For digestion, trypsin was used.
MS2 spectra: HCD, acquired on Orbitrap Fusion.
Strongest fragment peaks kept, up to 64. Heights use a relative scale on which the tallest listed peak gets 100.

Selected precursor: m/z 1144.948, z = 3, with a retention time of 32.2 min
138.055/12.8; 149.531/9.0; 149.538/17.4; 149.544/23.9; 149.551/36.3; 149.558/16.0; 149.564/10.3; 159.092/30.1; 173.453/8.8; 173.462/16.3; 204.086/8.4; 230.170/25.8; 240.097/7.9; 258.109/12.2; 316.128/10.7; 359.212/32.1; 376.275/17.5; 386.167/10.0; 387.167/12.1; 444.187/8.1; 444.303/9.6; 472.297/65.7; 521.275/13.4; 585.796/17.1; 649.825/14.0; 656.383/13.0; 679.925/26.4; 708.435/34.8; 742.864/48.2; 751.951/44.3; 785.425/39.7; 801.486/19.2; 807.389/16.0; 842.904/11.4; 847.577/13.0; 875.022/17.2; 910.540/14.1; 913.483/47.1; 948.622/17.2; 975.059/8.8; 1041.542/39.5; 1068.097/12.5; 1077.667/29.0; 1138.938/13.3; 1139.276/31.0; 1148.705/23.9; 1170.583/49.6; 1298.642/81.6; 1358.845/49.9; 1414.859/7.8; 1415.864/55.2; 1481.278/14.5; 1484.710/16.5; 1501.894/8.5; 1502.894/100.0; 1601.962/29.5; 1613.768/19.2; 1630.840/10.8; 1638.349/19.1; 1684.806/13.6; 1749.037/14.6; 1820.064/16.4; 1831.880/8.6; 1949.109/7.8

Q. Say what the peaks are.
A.
- 159.092: imm W
- 230.170: tag ion
- 240.097: int(EQ-H2O)
- 258.109: int(EQ)
- 316.128: int(WE)
- 359.212: b_1+
- 376.275: y_1+
- 386.167: int(EQQ)
- 387.167: int(WEA)
- 444.187: int(EQW)
- 444.303: a_2+
- 472.297: b_2+
- 656.383: b_4+
- 679.925: y_8++
- 708.435: y_9++
- 751.951: y_10++
- 785.425: b_5+
- 801.486: y_11++
- 847.577: y_3+
- 875.022: y_12++
- 910.540: y_13++
- 913.483: b_6+
- 948.622: y_4+
- 975.059: y_14++
- 1041.542: b_7+
- 1068.097: y_15++
- 1077.667: y_5+
- 1138.938: precursor-H2O+++
- 1139.276: precursor-NH3+++
- 1148.705: y_6+
- 1170.583: b_8+
- 1298.642: b_9+
- 1358.845: y_8+
- 1415.864: y_9+
- 1481.278: y_22++
- 1484.710: b_10+
- 1502.894: y_10+
- 1601.962: y_11+
- 1613.768: b_11+
- 1684.806: b_12+
- 1749.037: y_12+
- 1820.064: y_13+
- 1831.880: b_13+
- 1949.109: y_14+

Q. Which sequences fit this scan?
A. (+229.16)-ELPSEQQEQWEAFVSGPLAETNK(+229.16)K(+229.16), almost certain, 99%

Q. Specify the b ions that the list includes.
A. b1, b2, b4, b5, b6, b7, b8, b9, b10, b11, b12 and b13.

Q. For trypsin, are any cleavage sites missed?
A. Number missed: 1, directly after K23.

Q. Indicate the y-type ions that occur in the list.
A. y1, y3, y4, y5, y6, y8, y9, y10, y11, y12, y13, y14, y15 and y22.

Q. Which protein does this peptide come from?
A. Serine/threonine-protein phosphatase 6 regulatory subunit 1 (PPP6R1, Q9UPN7), residues 493 to 516.